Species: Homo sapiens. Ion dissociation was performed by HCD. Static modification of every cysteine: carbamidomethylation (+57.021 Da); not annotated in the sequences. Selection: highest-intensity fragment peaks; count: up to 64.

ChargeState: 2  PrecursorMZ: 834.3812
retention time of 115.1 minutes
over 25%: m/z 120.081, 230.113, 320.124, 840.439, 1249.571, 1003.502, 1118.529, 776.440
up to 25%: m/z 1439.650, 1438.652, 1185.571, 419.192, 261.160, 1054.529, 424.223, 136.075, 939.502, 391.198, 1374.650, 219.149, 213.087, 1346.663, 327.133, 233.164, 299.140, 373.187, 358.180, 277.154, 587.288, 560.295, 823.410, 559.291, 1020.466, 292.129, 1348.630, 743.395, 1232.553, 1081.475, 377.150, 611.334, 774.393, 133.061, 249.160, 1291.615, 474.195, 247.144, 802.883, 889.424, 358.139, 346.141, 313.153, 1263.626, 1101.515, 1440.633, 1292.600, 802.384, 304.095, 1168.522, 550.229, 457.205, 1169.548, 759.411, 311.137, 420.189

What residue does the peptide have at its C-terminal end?
Residue: asparagine (N).

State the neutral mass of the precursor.
1666.748 Da, calculated as (m/z − 1.00728) × 2.

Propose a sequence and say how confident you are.
GDFVMDYPRPIM(+15.99)PN [0.99]

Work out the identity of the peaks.
120.081 is immonium F, 133.061 is y1, 136.075 is immonium Y, 213.087 is y2-NH3, 219.149 is int FV-CO, 230.113 is y2, 247.144 is int FV, 292.129 is a3, 313.153 is y3-CH4SO, 320.124 is b3, 346.141 is int VMD, 358.180 is int PIM(+15.99), 377.150 is y3, 391.198 is a4, 419.192 is b4, 550.229 is b5, 587.288 is y5, 611.334 is int PRPIM(+15.99), 776.440 is y7-CH4SO, 802.384 is precursor-CH4SO^2, 802.883 is precursor-CH4SO^2 13C, 823.410 is y7-NH3, 840.439 is y7, 939.502 is y8-CH4SO, 1003.502 is y8, 1054.529 is y9-CH4SO, 1081.475 is b9, 1118.529 is y9, 1185.571 is y10-CH4SO, 1232.553 is y10-NH3, 1249.571 is y10, 1263.626 is a11, 1291.615 is b11, 1348.630 is y11, 1374.650 is b12-CH4SO, 1438.652 is b12, 1439.650 is b12 13C

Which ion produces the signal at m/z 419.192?
Peak at m/z 419.192, assigned b4: the first 4 residues (GDFV), charge 1+.

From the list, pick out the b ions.
b3, b4, b5, b9, b11 and b12.

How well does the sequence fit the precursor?
Calc. m/z 834.3815, error -0.3 ppm.

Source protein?
UDP-glucuronosyltransferase 1A3 (UGT1A3, P35503), residues 259 to 272 (shared; other genes: 2).